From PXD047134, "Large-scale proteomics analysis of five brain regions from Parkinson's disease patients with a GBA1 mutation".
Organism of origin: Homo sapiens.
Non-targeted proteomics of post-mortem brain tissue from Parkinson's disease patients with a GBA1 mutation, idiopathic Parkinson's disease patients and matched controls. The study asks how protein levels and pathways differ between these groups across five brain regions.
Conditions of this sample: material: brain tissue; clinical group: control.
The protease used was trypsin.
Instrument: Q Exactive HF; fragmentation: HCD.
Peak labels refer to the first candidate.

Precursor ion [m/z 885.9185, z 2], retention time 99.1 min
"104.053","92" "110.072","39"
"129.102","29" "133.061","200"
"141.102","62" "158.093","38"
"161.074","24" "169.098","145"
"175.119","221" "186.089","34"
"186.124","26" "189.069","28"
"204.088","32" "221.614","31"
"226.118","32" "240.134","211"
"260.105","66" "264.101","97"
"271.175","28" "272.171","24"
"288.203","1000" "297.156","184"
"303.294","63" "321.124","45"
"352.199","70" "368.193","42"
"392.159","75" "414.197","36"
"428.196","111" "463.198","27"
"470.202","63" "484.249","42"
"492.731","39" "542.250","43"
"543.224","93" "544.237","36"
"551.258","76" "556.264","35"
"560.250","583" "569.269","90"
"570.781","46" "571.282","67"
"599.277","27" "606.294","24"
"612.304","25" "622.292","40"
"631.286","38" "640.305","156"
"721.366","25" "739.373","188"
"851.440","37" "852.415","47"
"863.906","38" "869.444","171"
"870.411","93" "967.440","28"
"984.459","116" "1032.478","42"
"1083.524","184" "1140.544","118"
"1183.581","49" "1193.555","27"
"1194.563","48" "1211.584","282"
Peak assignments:
133.061  y1 +N
264.101  y2 +M
321.124  y3 +G
392.159  y4 +A
463.198  y5 +A
560.250  y6 +P
631.286  y7 +A
470.202  b5
569.269  b6 +V
640.305  b7 +A
739.373  b8 +V
870.411  b9 +M
984.459  b10 +N
492.731  b10^2
1083.524  b11 +V
1140.544  b12 +G
570.781  b12^2
1211.584  b13 +A
606.294  b13^2
543.224  y6-17
551.258  b6-18
622.292  b7-18
721.366  b8-18
852.415  b9-18
967.440  b10-17
1194.563  b13-17
141.102  internal AP-28
161.074  internal GM-28
169.098  internal AP
189.069  internal GM
226.118  internal GAP
240.134  internal APA
260.105  internal AGM
297.156  internal GAPA
428.196  internal PAAGM
104.053  M immonium
110.072  H immonium
Assignment: SGSHTVAVMNVGAPAAGMN
Confidence: high
PTMs: none
Molecular formula: C72H119N23O25S2
Explained intensity: 62%
Bond coverage: 14 of 18
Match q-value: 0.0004
From protein: ATP-dependent 6-phosphofructokinase, muscle type (PFKM, P08237)
Protein positions: 398-416
Organism: Homo sapiens
Neutral mass: 1769.822 Da
Peptide ends: one end was not made by the enzyme
Residues the ladder does not order: S1-T5